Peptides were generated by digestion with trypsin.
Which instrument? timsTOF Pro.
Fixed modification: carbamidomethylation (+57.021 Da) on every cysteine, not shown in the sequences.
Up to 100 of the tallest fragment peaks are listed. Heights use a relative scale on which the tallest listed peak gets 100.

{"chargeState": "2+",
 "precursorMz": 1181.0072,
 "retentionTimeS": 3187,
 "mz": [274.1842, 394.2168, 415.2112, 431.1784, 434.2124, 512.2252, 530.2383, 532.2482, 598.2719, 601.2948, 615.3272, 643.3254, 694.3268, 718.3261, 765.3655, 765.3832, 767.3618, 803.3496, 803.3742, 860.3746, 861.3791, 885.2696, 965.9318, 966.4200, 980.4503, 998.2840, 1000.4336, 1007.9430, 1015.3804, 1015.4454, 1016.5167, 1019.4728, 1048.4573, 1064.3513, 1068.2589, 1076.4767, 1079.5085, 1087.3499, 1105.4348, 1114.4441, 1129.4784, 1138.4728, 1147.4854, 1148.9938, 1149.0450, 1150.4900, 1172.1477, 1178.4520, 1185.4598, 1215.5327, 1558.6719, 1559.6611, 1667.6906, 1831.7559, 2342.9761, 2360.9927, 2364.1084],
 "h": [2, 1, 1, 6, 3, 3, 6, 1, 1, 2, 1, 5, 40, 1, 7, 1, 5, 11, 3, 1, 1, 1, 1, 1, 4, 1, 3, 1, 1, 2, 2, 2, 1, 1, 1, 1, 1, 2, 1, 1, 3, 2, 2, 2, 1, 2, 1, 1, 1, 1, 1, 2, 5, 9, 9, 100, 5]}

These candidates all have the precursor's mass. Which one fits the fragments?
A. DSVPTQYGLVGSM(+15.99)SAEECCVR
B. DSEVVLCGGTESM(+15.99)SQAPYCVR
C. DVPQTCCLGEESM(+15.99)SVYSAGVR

B, that is, DSEVVLCGGTESM(+15.99)SQAPYCVR. Matched b and y ion counts: 2 for A, 16 for B and 1 for C.

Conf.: 99%
Assignments: 274.1842: y2+, 434.2124: y3+, 694.3268: y5+, 765.3655: y6+, 980.4503: y8+, 1558.6719: y14+, 1831.7559: y16+, 965.9318: y17++, 1015.4454: y18++, 431.1784: b4+, 530.2383: b5+, 643.3254: b6+, 803.3496: b7+, 860.3746: b8+, 1147.4854: b11+, 1667.6906: b16+, 512.2252: b5-H2O+, 1000.4336: b10-H2O+, 1129.4784: b11-H2O+, 615.3272: a6+, 1148.9938: parent-CH4SO++, 2360.9927: parent+